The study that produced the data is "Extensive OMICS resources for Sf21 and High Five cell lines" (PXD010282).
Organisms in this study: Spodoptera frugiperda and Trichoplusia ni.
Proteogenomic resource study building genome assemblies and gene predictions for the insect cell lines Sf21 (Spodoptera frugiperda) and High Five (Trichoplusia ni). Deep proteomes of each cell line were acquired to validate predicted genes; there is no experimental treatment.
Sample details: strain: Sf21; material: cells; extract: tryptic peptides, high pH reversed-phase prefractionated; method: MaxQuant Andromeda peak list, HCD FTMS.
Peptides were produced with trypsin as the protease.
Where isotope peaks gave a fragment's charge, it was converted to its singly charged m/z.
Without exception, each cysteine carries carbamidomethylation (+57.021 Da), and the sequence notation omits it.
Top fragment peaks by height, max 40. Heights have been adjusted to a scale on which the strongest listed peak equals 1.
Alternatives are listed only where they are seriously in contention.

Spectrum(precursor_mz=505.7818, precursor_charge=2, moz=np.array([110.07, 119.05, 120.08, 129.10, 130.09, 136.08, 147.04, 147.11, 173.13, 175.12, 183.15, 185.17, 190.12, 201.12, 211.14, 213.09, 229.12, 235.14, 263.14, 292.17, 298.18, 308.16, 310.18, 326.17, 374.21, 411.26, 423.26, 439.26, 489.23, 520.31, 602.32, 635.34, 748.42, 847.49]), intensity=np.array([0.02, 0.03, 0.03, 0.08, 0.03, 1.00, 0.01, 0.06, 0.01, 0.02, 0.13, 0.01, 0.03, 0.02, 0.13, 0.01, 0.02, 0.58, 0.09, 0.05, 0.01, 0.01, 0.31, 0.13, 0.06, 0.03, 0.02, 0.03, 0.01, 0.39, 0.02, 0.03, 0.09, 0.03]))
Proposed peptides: {"YVLDPIYK": "confident, 99%"}
PTMs: none
Formula: C50H75N9O13
Backbone bonds with an ion: 7 of 7
Observed mass: 1009.549 Da
Specificity: one end was not made by the enzyme
Order not fixed by the main ion series: none
Fragment ions: 129.10 is y1-H2O, 130.09 is y1-NH3, 136.08 is immonium Y, 147.11 is y1, 183.15 is internal-PI-CO, 201.12 is internal-LD-CO, 211.14 is internal-PI, 213.09 is internal-DP, 229.12 is internal-LD, 235.14 is a2, 263.14 is b2, 292.17 is y2-H2O, 310.18 is y2, 326.17 is internal-LDP, 374.21 is internal-PIY, 423.26 is y3, 439.26 is internal-LDPI, 489.23 is internal-DPIY, 520.31 is y4, 635.34 is y5, 748.42 is y6, 847.49 is y7